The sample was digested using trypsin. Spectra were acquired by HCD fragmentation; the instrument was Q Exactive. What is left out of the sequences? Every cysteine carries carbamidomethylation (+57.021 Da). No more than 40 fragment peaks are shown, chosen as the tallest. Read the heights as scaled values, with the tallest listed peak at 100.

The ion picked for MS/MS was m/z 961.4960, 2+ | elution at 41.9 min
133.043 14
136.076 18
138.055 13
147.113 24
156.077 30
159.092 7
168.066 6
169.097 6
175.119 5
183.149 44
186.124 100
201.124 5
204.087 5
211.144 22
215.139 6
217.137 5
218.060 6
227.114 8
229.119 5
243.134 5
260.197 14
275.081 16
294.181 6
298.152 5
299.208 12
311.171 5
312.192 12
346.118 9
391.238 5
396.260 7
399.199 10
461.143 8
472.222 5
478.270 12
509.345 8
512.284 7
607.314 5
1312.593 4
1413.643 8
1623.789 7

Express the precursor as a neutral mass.
(m/z − 1.00728) × 2 = 1920.977 Da.

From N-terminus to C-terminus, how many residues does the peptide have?
A total of 17 residues.

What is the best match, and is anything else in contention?
IGKPITCATQ[Deamidated]MLESMIK (90%)

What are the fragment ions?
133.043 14 imm C(cam)
136.076 18 n/a
138.055 13 n/a
147.113 24 y1
156.077 30 n/a
159.092 7 n/a
168.066 6 n/a
169.097 6 n/a
175.119 5 n/a
183.149 44 n/a
186.124 100 n/a
201.124 5 n/a
204.087 5 n/a
211.144 22 n/a
215.139 6 n/a
217.137 5 n/a
218.060 6 n/a
227.114 8 n/a
229.119 5 n/a
243.134 5 n/a
260.197 14 y2
275.081 16 n/a
294.181 6 int(PIT-H2O)
298.152 5 n/a
299.208 12 b3
311.171 5 n/a
312.192 12 int(PIT)
346.118 9 n/a
391.238 5 y3
396.260 7 b4
399.199 10 n/a
461.143 8 n/a
472.222 5 int(PITC)
478.270 12 y4
509.345 8 b5
512.284 7 n/a
607.314 5 y5
1312.593 4 y11
1413.643 8 y12
1623.789 7 y14

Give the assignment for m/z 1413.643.
m/z 1413.643 corresponds to y12, i.e. the last 12 residues (TCATQMLESMIK), charge 1+.

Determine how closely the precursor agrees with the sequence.
The calculated value is m/z 961.4934, and the resulting error is +2.7 ppm.